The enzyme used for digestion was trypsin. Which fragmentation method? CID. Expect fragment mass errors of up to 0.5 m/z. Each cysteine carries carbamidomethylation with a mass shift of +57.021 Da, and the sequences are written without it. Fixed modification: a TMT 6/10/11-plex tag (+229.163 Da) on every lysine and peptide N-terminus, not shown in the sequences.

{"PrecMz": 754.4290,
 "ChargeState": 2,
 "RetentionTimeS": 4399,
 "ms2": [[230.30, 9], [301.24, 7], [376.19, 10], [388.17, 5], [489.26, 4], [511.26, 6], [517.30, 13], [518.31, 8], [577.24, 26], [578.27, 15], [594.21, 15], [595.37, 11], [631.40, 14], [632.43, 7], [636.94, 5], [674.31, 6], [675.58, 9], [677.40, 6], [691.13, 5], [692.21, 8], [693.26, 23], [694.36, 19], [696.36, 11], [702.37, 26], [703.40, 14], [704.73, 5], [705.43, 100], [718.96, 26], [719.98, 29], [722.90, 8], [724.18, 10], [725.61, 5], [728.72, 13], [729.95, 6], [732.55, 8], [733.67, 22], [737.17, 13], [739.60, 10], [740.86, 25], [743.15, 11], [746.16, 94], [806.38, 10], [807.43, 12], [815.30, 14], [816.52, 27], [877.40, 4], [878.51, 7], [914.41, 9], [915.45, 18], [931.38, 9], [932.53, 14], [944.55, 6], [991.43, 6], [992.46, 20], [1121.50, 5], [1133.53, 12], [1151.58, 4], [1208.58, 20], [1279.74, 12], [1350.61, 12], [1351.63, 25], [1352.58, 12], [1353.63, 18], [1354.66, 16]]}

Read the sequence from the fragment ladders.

The precursor, m/z 754.4290 with charge state 2+, has neutral mass 1506.843 Da.

y series | from C-terminus | start H2O + H+ (19.018):
y1 376.19: +357.17 = K(+229.16)
y? 594.21: +218.02 = a gap, perhaps A + F, or A + M(+15.99), or M + S
y? 693.26: +99.05 = V
y? 806.38: +113.12 = L/I
y? 877.40: +71.02 = A
y? 991.43: +114.03 = N
Step from the final y ion to the whole peptide (MH+): 516.42 = a gap, perhaps M + R, or T + W, after taking off the terminal +229.16

b ions: N-terminus first, starting mass one proton (1.007):
b1 301.24: +300.23 = A with the terminal +229.16
b2 388.17: +86.93 = S
b3 517.30: +129.13 = E
b5 702.37: +185.07 = a gap, perhaps A + N, or G + Q
b6 815.30: +112.93 = L/I
b7 914.41: +99.11 = V
Spacing between the final b ion and MH+ minus water: 575.43 = residues not identified by this step

From these steps alone: ASENALV[218.02]K. L stands for leucine or isoleucine, which have the same mass.

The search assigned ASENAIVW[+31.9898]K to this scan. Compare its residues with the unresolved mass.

W[+31.9898] weighs 218.069, for the gap of 218.02.
Calculated mass 1506.845 Da; observed 1506.843 Da.

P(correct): 0.90
What each peak is: 746.16: prec-NH3++, 577.24: y2-NH3, 702.37: b5, 693.26: y3, 594.21: y2, 815.30: b6, 703.40: b5 isotope, 517.30: b3, 376.19: y1, 806.38: y4, 914.41: b7, 301.24: b1, 674.31: a5, 991.43: y6, 388.17: b2, 489.26: a3, 877.40: y5